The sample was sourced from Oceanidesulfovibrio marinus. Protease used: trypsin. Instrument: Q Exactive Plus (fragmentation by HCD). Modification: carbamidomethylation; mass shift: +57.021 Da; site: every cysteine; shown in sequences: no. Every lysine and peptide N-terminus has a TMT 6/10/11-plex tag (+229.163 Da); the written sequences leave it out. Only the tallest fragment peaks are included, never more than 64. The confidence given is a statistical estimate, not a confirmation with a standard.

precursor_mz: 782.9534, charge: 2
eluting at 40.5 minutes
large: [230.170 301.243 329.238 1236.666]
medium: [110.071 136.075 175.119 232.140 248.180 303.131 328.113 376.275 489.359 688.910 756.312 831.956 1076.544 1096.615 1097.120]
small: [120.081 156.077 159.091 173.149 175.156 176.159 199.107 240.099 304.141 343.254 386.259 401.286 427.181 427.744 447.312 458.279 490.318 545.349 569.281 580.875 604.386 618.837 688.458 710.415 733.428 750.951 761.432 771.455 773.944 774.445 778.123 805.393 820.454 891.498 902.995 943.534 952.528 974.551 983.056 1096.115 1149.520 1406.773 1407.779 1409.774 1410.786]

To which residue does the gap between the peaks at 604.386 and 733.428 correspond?
The distance between the peaks is 129.042, which fits the residue mass of glutamate (E), 129.043.

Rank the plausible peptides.
VPTFSAEDIK, probability 0.99

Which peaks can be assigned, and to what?
| m/z | ion |
|---|---|
| 120.081 | Imm-F |
| 199.107 | internal PT |
| 230.170 | cleaved tag |
| 301.243 | a1 |
| 329.238 | b1 |
| 376.275 | y1 |
| 489.359 | y2 |
| 604.386 | y3 |
| 618.837 | y9 2+ |
| 733.428 | y4 |
| 761.432 | b5 |
| 773.944 | prec-H2O 2+ |
| 774.445 | prec-NH3 2+ |
| 891.498 | y6 |
| 1076.544 | b8 |
| 1236.666 | y9 |

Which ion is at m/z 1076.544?
The peak at m/z 1076.544 belongs to b8, i.e. the first 8 residues (VPTFSAED), charge 1+.

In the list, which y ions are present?
y1, y2, y3, y4, y6 and y9.

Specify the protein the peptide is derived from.
DNA-binding transcriptional regulator (E8L03_00645, A0ABX6NA97), residues 37 to 46.

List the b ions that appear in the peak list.
b1, b5 and b8.